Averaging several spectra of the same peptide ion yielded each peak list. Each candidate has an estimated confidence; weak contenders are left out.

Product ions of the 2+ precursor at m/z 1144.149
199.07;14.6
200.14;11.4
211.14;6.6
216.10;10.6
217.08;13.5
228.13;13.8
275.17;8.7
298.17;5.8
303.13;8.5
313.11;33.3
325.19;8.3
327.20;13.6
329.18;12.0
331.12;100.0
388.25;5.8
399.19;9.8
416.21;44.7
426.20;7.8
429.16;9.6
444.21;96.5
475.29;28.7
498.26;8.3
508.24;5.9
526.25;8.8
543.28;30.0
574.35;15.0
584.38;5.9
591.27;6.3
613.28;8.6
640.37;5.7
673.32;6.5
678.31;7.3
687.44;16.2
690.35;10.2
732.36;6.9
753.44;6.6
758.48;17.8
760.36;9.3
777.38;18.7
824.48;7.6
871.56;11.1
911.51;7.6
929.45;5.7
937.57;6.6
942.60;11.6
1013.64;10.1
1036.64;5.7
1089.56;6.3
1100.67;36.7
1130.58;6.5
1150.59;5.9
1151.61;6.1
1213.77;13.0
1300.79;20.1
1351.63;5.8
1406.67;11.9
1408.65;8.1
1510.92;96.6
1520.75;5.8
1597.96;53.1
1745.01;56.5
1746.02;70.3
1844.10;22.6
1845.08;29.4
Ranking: {"DTNIVFSPLSISAALAIVSLGAK": "50%", "DTNIVFSPLSISAALALVSLGAK": "50%"}
Assignments, assuming the first: 331.12 [b3], 1510.92 [y16], 444.21 [b4], 1746.02 [y18 M+1], 1745.01 [y18], 1597.96 [y17], 416.21 [a4], 1100.67 [y12], 313.11 [b3-H2O], 543.28 [b5], 1845.08 [y19 M+1], 475.29 [y5], 1844.10 [y19], 1300.79 [y14], 777.38 [b7], 758.48 [y8], 687.44 [y7], 574.35 [y6], 199.07 [b2-H2O], 228.13 [NI internal], 327.20 [NIV internal], 217.08 [b2], 1213.77 [y13], 329.18 [TNI internal], 942.60 [y10], 200.14 [y2-H2O], 871.56 [y9], 216.10 [TN internal], 690.35 [b6], 1013.64 [y11], 760.36 [b7-NH3], 526.25 [b5-NH3], 275.17 [y3], 303.13 [a3], 426.20 [b4-H2O], 211.14 [PL internal], 673.32 [b6-NH3], 298.17 [SPL internal], 388.25 [y4]

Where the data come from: Sample: Mus musculus. Fragmentation by HCD.